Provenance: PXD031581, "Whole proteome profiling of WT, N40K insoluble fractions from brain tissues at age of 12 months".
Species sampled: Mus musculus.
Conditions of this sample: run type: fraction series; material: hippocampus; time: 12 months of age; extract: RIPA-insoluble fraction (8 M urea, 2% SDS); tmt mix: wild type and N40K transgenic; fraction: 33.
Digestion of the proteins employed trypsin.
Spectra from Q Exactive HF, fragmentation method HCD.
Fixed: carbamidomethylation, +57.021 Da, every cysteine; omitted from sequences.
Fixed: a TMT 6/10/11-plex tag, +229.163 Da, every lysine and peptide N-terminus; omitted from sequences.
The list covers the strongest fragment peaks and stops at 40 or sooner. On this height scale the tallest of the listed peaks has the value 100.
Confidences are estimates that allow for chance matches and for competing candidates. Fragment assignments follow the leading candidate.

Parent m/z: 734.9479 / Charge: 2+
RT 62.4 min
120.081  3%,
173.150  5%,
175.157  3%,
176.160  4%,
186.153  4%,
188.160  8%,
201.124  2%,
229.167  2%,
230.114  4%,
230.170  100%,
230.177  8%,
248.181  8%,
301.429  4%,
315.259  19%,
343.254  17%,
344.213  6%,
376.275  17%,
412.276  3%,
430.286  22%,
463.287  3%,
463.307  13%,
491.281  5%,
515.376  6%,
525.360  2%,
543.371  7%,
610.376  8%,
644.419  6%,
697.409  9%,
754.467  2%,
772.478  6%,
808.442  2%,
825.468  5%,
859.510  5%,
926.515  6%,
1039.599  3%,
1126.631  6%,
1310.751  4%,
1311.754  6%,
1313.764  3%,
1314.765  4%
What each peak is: Imm-F (120.081), internal-SL (201.124), internal-TQ (230.114), whole tag (230.170), a1 (315.259), b1 (343.254), y1 (376.275), b2-H2O (412.276), b2 (430.286), y2 (463.307), a3 (515.376), b3-H2O (525.360), b3 (543.371), y3 (610.376), b4 (644.419), y4 (697.409), b5-H2O (754.467), b5 (772.478), y5-NH3 (808.442), y5 (825.468), b6 (859.510), y6 (926.515), y7 (1039.599), y8 (1126.631)
Best match: ISLTQSFSK (prob. 90%)
PTMs: only the fixed ones | Calculated mass: 1467.8703 Da | Mass error: +7.5 ppm | Backbone bonds with an ion: 8 of 8 | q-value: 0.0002 | Taxon: Mus musculus | Precursor neutral mass: 1467.881 Da